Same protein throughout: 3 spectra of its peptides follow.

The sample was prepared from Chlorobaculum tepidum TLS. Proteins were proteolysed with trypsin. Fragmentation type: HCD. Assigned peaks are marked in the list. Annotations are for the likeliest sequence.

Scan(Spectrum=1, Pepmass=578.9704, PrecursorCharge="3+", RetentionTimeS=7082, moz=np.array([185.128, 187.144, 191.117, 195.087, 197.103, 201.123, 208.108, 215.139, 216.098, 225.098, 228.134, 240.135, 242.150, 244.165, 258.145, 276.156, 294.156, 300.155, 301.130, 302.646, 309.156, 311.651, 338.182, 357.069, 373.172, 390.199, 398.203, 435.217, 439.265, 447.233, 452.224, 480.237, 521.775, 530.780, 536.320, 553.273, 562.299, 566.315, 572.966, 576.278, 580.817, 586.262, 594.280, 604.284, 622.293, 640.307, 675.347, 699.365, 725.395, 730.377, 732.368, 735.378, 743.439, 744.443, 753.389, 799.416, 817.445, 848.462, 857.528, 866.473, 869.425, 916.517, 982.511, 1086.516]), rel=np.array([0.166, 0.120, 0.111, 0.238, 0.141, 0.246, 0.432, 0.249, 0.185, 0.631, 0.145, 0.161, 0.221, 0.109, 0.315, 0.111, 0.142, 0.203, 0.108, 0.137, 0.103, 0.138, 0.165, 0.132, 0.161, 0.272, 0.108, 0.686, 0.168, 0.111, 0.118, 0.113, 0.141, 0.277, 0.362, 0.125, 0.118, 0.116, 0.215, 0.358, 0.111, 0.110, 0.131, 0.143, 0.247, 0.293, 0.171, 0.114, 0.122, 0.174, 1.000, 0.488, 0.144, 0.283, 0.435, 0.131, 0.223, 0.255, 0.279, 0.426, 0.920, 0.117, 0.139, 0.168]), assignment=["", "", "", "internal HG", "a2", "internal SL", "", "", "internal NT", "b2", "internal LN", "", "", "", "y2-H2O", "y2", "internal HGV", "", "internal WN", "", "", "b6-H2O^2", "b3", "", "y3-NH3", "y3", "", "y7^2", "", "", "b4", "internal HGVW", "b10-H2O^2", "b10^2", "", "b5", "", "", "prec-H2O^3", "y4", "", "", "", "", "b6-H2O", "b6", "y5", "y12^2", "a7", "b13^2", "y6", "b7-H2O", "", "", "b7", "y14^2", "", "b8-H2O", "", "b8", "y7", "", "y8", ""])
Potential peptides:
#1 HSLNTSLIHGVWNEK	0.99

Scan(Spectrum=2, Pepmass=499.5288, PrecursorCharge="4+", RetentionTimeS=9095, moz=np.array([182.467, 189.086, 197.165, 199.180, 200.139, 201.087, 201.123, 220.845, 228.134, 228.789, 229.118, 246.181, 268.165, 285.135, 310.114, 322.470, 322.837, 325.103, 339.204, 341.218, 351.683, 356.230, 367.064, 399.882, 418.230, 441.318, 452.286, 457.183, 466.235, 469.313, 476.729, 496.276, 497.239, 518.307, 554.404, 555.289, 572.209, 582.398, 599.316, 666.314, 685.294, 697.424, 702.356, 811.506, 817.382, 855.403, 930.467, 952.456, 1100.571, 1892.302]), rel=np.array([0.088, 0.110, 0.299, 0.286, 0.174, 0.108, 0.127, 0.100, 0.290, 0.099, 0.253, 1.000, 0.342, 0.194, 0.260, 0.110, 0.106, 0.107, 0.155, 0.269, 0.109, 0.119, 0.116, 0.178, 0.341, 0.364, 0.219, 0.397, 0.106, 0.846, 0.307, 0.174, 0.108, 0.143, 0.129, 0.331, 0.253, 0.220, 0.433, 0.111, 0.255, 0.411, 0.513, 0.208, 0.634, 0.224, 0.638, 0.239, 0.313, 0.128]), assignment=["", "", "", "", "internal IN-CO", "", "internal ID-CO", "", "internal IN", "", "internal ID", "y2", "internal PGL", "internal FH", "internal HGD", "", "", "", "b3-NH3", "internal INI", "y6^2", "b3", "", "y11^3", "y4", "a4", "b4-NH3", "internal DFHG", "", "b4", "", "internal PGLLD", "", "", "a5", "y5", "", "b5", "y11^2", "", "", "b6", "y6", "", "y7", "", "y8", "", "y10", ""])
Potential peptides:
#1 KINIIDTPGLLDFHGDVK	0.99

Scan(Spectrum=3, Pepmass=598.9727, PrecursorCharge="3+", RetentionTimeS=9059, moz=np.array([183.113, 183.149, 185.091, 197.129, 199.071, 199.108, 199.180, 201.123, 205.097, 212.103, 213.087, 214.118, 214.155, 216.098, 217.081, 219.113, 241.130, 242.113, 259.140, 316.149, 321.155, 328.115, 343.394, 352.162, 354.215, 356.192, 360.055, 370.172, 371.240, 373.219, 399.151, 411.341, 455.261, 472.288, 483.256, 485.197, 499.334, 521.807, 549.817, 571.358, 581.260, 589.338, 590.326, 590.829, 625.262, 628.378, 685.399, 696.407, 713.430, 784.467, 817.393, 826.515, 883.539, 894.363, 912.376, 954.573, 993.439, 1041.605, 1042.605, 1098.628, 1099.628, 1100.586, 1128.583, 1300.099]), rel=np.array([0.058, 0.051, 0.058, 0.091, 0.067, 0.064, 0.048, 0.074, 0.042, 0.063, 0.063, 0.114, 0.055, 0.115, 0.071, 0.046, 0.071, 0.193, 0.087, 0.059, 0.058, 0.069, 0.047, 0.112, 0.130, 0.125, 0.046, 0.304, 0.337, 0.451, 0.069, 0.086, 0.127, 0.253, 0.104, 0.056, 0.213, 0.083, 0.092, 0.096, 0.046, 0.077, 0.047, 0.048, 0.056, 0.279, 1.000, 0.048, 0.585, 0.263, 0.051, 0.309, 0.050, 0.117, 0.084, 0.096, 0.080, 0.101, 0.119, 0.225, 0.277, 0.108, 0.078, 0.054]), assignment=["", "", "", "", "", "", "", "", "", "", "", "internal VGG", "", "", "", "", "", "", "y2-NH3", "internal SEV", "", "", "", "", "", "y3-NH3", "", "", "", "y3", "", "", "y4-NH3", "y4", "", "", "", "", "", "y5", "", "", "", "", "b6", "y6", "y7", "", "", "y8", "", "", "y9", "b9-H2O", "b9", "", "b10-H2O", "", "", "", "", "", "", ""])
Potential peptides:
#1 GSGFEFASEVVGGVVPTR	0.99

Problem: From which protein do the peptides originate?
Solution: Elongation factor G (fusA-2, Q8KG26).

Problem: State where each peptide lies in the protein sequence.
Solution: HSLNTSLIHGVWNEK (60-74), KINIIDTPGLLDFHGDVK (75-92), GSGFEFASEVVGGVVPTR (517-534).

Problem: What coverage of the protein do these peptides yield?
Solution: In residues: 51 of 692, or 7%.